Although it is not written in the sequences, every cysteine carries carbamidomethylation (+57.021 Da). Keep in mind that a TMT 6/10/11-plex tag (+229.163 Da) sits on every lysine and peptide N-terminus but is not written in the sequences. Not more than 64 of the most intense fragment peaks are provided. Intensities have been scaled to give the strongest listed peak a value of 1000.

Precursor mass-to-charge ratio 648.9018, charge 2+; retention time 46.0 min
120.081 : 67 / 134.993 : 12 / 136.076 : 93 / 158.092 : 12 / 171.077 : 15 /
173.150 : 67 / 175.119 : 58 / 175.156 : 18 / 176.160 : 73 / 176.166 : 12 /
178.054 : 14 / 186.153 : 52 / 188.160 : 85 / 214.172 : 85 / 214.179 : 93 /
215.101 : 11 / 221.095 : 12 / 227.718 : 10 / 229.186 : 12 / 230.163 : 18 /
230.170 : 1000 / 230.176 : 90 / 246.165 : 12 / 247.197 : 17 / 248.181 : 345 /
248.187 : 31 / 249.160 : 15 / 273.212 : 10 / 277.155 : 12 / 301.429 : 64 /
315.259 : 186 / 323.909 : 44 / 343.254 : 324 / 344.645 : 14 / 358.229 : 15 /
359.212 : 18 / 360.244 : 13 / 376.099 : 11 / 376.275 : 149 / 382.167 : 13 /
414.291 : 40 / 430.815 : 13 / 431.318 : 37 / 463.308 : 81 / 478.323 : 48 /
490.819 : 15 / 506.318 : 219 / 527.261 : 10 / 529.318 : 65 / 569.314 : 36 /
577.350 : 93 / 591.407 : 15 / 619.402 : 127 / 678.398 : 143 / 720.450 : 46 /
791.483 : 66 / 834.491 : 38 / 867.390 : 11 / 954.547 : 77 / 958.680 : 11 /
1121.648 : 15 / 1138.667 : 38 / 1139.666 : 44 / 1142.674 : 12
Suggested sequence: LYLTNSK
Reliability: 0.99
Modifications: only the fixed ones
Molecular formula: C54[13C]8H103N11[15N]2O16
Neutral mass: 1295.789 Da
Assignments: {"376.275": "y1", "463.308": "y2", "577.350": "y3", "678.398": "y4", "791.483": "y5", "954.547": "y6", "343.254": "b1", "506.318": "b2", "619.402": "b3", "720.450": "b4", "834.491": "b5", "315.259": "a1", "478.323": "a2", "591.407": "a3", "136.076": "imm. Y", "230.170": "cleaved tag"}

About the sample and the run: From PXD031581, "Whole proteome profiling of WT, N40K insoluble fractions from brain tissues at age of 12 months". Sample organism: Mus musculus. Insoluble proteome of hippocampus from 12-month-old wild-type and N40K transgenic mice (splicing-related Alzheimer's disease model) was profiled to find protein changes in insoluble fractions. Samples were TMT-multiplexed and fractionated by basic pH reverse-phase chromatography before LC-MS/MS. The sample: run type: fraction series; material: hippocampus; time: 12 months of age; extract: RIPA-insoluble fraction (8 M urea, 2% SDS); tmt mix: wild type and N40K transgenic; fraction: 35. Peptides were generated by digestion with trypsin. Spectra were acquired by HCD fragmentation; the instrument was Q Exactive HF.